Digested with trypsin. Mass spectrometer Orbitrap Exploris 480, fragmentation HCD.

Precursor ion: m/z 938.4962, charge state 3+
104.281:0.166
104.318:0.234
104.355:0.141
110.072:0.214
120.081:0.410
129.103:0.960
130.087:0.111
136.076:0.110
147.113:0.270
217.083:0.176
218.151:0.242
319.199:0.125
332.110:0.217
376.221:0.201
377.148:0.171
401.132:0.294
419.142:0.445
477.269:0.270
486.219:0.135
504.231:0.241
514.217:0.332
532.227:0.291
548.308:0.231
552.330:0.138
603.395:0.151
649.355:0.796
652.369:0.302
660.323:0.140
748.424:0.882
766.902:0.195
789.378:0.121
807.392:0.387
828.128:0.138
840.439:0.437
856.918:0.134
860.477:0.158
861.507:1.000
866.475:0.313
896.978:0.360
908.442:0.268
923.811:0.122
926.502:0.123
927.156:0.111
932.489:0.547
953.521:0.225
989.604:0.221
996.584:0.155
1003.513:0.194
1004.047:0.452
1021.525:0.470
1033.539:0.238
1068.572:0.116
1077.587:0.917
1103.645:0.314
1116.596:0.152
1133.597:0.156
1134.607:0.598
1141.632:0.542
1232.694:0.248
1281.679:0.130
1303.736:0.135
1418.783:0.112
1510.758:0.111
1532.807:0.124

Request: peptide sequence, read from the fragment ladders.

At charge 3+, a precursor m/z of 938.4962 gives a neutral mass of 2812.467 Da.

Here is the y series, read from the C-terminus and starting from water plus a proton (19.018):
y1 147.113: +128.095 = K
y2 218.151: +71.038 = A
y3 319.199: +101.048 = T
y4 376.221: +57.022 = G
y5 477.269: +101.048 = T
y6 548.308: +71.039 = A
y7 649.355: +101.047 = T
y8 748.424: +99.069 = V
y9 861.507: +113.083 = L/I
y10 989.604: +128.097 = K
y11 1103.645: +114.041 = N
y12 1232.694: +129.049 = E
y13 1303.736: +71.042 = A
y15 1532.807: +229.071 = maybe D + N; order not shown
Remainder from the last y ion to MH+: 1280.67 = an open gap

From a start of one proton (1.007), the b ions read from the N-terminal end:
b2 217.083: +216.076 = maybe C + L/I, or D + T, or E + S; order not shown
b3 332.110: +115.027 = D
b4 419.142: +87.032 = S
b5 532.227: +113.085 = L/I
b6 660.323: +128.096 = K
b7 807.392: +147.069 = F
b8 908.442: +101.050 = T
b9 1021.525: +113.083 = L/I
b10 1134.607: +113.082 = L/I
b11 1281.679: +147.072 = F
b13 1510.758: +229.079 = maybe D + N; order not shown

These singly charged ions give only part of the sequence: <gap 216.076>DSLKFTLLF<gap 229.079>AENKLVTATGTAK. I and L are not distinguished.

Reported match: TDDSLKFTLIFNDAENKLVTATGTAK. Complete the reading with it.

- TD: calculated 216.075, observed 216.076
- ND: calculated 229.070, observed 229.079
The whole peptide comes to 2812.449 Da, against 2812.467 measured.

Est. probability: 99%
Peak identities: 861.507 (y9) | 129.103 (y1-H2O) | 1077.587 (y20++) | 748.424 (y8) | 649.355 (y7) | 1134.607 (b10) | 932.489 (precursor-H2O+++) | 1141.632 (y21++) | 1021.525 (b9) | 1004.047 (y19++) | 419.142 (b4) | 840.439 (y16++) | 120.081 (F immonium) | 807.392 (b7) | 896.978 (y17++) | 514.217 (b5-H2O) | 1103.645 (y11) | 866.475 (y24+++) | 652.369 (y13++) | 401.132 (b4-H2O) | 532.227 (b5) | 147.113 (y1) | 477.269 (y5) | 908.442 (b8) | 1232.694 (y12) | 218.151 (y2) | 504.231 (a5) | 1033.539 (b18++) | 548.308 (y6) | 953.521 (y18++) | 989.604 (y10) | 332.110 (b3) | 376.221 (y4) | 766.902 (y15++) | 1003.513 (b9-H2O) | 217.083 (b2) | 377.148 (internal-FND) | 1133.597 (b20++) | 1116.596 (b10-H2O) | 660.323 (b6) | 828.128 (y23+++) | 552.330 (y11++) | 1303.736 (y13) | 1281.679 (b11) | 319.199 (y3) | 1532.807 (y15) | 789.378 (b7-H2O) | 1068.572 (y20-H2O++) | 130.087 (y1-NH3) | 1510.758 (b13)